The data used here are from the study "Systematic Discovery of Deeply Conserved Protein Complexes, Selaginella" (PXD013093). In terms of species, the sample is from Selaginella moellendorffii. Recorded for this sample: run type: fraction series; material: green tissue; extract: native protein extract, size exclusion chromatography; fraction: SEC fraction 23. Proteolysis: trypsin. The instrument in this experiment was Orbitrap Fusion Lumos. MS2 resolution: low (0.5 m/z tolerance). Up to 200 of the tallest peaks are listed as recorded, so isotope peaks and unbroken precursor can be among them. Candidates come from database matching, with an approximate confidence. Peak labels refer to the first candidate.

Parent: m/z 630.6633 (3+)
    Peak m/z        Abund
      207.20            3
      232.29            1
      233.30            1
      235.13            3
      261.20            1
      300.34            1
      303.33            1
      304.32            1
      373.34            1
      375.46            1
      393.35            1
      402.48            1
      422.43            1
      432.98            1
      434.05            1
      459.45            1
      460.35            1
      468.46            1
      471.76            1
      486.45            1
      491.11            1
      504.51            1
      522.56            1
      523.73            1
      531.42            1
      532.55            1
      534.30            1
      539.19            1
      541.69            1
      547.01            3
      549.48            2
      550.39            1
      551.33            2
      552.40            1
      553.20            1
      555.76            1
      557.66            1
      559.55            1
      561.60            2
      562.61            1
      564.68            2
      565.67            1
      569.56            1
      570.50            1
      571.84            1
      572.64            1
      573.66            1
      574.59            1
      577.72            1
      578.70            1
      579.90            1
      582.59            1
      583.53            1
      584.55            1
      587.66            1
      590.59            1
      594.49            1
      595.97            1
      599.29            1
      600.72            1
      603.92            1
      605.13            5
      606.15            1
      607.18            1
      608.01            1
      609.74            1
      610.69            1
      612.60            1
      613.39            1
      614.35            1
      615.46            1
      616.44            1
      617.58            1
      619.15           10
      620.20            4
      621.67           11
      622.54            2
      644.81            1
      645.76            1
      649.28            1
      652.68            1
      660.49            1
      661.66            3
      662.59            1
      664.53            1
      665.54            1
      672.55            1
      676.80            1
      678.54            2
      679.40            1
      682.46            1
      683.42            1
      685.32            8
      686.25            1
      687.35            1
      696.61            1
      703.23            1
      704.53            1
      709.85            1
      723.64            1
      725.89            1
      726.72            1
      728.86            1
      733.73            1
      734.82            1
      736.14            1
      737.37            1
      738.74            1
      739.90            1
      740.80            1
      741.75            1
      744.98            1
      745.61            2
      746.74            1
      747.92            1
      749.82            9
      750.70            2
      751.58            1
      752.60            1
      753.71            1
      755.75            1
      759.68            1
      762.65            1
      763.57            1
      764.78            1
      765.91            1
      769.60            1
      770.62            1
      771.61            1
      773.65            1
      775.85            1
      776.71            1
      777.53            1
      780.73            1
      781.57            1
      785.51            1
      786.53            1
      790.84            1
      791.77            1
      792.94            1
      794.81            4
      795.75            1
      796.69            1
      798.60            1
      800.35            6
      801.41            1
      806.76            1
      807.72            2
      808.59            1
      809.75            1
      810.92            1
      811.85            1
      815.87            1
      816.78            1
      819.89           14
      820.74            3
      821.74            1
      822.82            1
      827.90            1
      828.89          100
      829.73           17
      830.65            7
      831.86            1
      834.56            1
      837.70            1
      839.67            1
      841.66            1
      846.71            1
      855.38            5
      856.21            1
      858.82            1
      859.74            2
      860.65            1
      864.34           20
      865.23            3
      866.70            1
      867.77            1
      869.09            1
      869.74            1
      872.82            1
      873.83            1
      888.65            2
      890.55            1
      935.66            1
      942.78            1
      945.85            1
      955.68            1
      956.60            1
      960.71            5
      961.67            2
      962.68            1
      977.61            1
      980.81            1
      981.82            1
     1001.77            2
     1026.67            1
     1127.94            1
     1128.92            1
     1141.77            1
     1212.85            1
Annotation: 564.68 is y10++, 685.32 is y12++ +IQ, 749.82 is y13++ +E, 800.35 is y14++ +T, 828.89 is y15++ +G, 864.34 is y16++ +A, 235.13 is b2+ +YA, 619.15 is y11-H2O++, 207.20 is a2+, 819.89 is y15-NH3++ or y15-H2O++
Candidate sequences:
1. YAGTEIQFNGADHILLK, 0.90
Mods: none
Precursor error: -0.1 ppm
Share of listed intensity explained: 48%
Order not shown by the fragments: I6-Q7, F8-K17